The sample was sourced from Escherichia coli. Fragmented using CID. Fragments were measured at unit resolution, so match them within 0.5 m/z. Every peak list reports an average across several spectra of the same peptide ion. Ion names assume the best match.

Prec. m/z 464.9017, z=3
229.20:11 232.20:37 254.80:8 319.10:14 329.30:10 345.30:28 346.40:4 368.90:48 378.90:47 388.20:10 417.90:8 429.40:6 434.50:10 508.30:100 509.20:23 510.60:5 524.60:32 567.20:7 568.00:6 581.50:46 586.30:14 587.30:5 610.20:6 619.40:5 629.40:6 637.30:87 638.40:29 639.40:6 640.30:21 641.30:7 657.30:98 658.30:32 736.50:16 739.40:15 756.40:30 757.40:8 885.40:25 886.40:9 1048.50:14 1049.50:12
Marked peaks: 232.20: y2 +GR, 345.30: y3 +L, 508.30: y4 +Y, 254.80: y4++, 637.30: y5 +E, 319.10: y5++, 736.50: y6 +V, 368.90: y6++, 586.30: b5, 657.30: b6 +A, 329.30: b6++, 756.40: b7 +V, 378.90: b7++, 885.40: b8 +E, 1048.50: b9 +Y, 524.60: b9++, 581.50: b10++ +L, 619.40: y5-H2O, 640.30: b6-NH3, 739.40: b7-NH3, 434.50: b8-H2O++, 509.20: y4 isotope, 587.30: b5 isotope, 638.40: y5 isotope, 641.30: b6-NH3 isotope, 658.30: b6 isotope, 757.40: b7 isotope, 886.40: b8 isotope, 1049.50: b9 isotope
Match: WLDNGAVEYLGR
Confidence: 99%
Molecular formula: C63H93N17O19
Matched intensity: 92%
Bond coverage: 6 of 11
Protein match: Enterobactin synthase component F (entF, P11454)
Protein positions: 844-855
Protein's organism: Escherichia coli
Stretches of unproven order: W1-G5, G11-R12